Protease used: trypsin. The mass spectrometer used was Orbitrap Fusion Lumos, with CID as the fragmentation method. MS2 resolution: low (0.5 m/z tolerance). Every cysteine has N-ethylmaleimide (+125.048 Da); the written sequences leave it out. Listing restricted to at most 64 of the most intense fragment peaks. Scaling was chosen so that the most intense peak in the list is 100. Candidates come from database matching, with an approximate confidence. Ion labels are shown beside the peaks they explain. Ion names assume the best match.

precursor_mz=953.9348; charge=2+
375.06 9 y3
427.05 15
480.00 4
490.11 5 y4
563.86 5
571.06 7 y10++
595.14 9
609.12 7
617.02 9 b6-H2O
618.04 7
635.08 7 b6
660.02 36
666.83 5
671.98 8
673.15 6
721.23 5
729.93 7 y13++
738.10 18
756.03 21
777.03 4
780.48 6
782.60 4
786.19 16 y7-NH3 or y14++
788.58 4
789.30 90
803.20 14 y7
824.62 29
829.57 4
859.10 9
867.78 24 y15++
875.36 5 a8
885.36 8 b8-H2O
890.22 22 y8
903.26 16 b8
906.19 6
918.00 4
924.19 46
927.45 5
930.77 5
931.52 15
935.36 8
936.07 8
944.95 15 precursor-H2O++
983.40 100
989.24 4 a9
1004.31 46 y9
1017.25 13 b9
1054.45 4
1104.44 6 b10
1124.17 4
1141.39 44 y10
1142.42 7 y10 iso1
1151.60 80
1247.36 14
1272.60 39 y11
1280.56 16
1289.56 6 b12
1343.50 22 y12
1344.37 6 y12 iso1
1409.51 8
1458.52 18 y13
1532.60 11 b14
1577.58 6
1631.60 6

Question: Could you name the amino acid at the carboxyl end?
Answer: Residue: arginine (R).

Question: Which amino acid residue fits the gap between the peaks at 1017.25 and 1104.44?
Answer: The difference is 87.19, which corresponds to serine (S), residue mass 87.03.

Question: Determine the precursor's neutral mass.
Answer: Multiplying (m/z − 1.00728) by 2 gives a neutral mass of 1905.855 Da.

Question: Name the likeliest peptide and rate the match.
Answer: TAYIDAMHNSGQQDSIR (confidence 0.99)

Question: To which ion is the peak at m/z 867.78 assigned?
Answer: The m/z 867.78 peak is y15++, meaning the last 15 residues (YIDAMHNSGQQDSIR), charge 2+.